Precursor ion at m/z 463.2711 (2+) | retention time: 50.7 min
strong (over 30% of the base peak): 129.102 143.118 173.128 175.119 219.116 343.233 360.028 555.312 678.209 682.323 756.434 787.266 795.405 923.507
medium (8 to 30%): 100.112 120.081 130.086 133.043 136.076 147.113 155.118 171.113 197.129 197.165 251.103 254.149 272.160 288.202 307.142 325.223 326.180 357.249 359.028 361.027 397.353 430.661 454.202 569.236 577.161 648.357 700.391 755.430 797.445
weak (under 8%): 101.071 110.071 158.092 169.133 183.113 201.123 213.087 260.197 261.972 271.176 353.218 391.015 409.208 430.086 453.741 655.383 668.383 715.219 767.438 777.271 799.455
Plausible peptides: {"GITVPDPVK": "95%"}
Modified residues: none | Theoretical neutral mass: 924.5280 Da | Precursor mass error: -0.4 ppm | Explained intensity: 31% | Bonds covered: 5 of 8
Labelled peaks: 129.102: y1-H2O | 143.118: a2 | 343.233: y3 | 555.312: y5 | 147.113: y1 | 254.149: b3-H2O | 171.113: b2 | 130.086: y1-NH3 | 755.430: y7 | 272.160: b3 | 325.223: y3-H2O | 353.218: b4-H2O | 409.208: VPDP internal

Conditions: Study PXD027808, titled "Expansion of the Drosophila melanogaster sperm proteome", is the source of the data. The sample was taken from Drosophila melanogaster. Sperm in LDS buffer with reducing agent, 1D SDS-PAGE, in-gel trypsin digestion; nano C18 EASY-spray column, 120 min acetonitrile gradient; Q Exactive, data-dependent Top 20 MS/MS. Sample details: strain: w1118; material: sperm from seminal vesicles; time: 7 days old; medium: cornmeal medium. Digestion enzyme: trypsin. Analysis was carried out on Q Exactive.